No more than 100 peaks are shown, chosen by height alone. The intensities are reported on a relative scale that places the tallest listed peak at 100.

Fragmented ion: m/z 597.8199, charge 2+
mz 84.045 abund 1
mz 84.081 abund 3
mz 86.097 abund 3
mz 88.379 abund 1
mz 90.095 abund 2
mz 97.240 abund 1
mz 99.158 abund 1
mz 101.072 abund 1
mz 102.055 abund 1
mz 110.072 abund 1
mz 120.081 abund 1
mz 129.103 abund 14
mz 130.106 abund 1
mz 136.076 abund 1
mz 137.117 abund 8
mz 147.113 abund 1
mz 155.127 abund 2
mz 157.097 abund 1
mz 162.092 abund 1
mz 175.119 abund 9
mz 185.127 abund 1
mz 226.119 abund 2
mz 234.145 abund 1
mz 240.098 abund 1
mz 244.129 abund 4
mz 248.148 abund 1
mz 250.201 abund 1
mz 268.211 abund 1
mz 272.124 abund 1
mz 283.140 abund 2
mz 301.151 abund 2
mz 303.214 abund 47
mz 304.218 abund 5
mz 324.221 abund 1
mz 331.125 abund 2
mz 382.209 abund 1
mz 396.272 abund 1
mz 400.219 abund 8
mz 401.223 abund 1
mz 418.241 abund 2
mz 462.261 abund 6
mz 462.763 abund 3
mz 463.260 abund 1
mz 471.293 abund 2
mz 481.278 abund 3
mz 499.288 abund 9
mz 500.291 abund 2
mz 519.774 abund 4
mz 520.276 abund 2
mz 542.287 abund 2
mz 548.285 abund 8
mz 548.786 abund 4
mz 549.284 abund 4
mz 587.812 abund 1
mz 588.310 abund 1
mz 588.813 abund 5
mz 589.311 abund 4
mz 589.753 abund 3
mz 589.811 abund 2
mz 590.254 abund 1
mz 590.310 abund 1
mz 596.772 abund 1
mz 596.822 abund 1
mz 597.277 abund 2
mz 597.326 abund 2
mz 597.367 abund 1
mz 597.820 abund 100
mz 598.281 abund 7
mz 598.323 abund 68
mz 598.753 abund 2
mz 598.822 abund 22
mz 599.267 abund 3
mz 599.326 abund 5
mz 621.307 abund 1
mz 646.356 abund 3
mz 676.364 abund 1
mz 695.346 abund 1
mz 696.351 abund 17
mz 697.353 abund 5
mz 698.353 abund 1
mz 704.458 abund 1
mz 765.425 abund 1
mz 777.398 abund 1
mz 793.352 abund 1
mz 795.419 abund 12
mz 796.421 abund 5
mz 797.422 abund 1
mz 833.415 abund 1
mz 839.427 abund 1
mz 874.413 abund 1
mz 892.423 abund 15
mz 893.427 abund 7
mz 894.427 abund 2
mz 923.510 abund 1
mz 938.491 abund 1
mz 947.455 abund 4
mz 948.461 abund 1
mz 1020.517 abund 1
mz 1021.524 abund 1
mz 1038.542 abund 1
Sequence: VGDKVFMDKR (firm, 99%)
Modifications: none
Cleavages seen: 9 of 9
From protein: Eukaryotic translation initiation factor 3 subunit D-1 (eIF3d1, Q9VCK0)
Residues: 278-287
Species: Drosophila melanogaster
Fragment annotation: 84.081: immonium K-NH3 | 120.081: immonium F | 129.103: a2 | 130.106: a2+i | 157.097: b2 | 175.119: y1 | 244.129: a3 | 272.124: b3 | 301.151: int(GDK) | 303.214: y2 | 304.218: y2+i | 382.209: b4-H2O | 400.219: b4 | 401.223: b4+i | 418.241: y3 | 462.261: y7²⁺ | 462.763: y7²⁺+i | 463.260: y7²⁺+2i | 471.293: a5 | 481.278: b5-H2O | 499.288: b5 | 500.291: b5+i | 519.774: y8²⁺ | 520.276: y8²⁺+i | 548.285: y9²⁺ | 548.786: y9²⁺+i | 549.284: y9²⁺+2i | 588.813: parent-H2O²⁺ | 589.311: parent-H2O²⁺+i | 589.811: parent-H2O²⁺+2i | 590.310: parent-H2O²⁺+3i | 597.820: parent²⁺ | 598.323: parent²⁺+i | 598.822: parent²⁺+2i | 599.326: parent²⁺+3i | 646.356: b6 | 696.351: y5 | 697.353: y5+i | 698.353: y5+2i | 777.398: b7 | 795.419: y6 | 796.421: y6+i | 797.422: y6+2i | 874.413: b8-H2O | 892.423: b8 | 893.427: b8+i | 894.427: b8+2i | 923.510: y7 | 1020.517: b9 | 1021.524: b9+i | 1038.542: y8

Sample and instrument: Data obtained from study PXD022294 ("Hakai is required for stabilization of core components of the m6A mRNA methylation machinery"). The origin of the sample is Drosophila melanogaster. The sample: strain: S2R+; material: cells; silac mix: Hakai knockdown (heavy) vs lacZ control knockdown (light), forward. Proteins were proteolysed with trypsin. Measured on Q Exactive Plus (HCD).